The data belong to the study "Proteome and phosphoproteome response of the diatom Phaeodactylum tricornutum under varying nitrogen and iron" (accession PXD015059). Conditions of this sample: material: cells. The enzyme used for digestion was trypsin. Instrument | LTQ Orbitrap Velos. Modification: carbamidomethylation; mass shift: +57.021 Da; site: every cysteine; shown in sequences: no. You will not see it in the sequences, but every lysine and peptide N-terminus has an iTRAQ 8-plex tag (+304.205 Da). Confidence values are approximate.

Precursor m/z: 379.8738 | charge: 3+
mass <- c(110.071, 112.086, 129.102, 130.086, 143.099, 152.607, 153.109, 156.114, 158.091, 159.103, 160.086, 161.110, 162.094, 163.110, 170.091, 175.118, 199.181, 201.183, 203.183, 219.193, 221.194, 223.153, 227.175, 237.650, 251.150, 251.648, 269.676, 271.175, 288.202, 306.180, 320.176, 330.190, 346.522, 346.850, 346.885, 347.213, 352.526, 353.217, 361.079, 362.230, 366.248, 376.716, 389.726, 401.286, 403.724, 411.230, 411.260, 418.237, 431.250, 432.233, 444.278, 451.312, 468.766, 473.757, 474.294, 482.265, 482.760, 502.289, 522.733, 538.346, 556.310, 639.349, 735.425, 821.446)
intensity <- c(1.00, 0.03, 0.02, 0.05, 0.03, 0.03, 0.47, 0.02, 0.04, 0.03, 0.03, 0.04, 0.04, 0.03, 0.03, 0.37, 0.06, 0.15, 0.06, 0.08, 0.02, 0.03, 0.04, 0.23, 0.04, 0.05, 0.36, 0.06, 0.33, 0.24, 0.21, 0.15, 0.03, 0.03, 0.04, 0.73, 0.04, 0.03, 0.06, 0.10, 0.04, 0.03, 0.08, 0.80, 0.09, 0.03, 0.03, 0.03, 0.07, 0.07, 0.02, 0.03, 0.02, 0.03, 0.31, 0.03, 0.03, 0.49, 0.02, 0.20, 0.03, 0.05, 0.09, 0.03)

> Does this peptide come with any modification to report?
Yes. To be listed: phosphorylation on S2.

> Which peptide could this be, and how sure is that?
GS(ph)AHLIR (99%)

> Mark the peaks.
immonium H = 110.071; immonium R-NH3 = 112.086; y1-NH3 = 158.091; y1 = 175.118; int. LI-CO = 199.181; int. HL-CO = 223.153; int. LI = 227.175; int. HL = 251.150; y4 2+ = 269.676; y2-NH3 = 271.175; y2 = 288.202; b4-H3PO4 2+ = 320.176; precursor-H3PO4 3+ = 347.213; b1 = 362.230; b5-H3PO4 2+ = 376.716; y3 = 401.286; b2-H3PO4 = 431.250; b3-H3PO4 = 502.289; y4 = 538.346; b4-H3PO4 = 639.349

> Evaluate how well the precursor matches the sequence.
Against the calculated m/z of 379.8743, the error is -1.3 ppm.

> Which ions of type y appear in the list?
y1, y2, y3 and y4.

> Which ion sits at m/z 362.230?
The peak at m/z 362.230 comes from b1, that is, the first residue (G), charge 1+.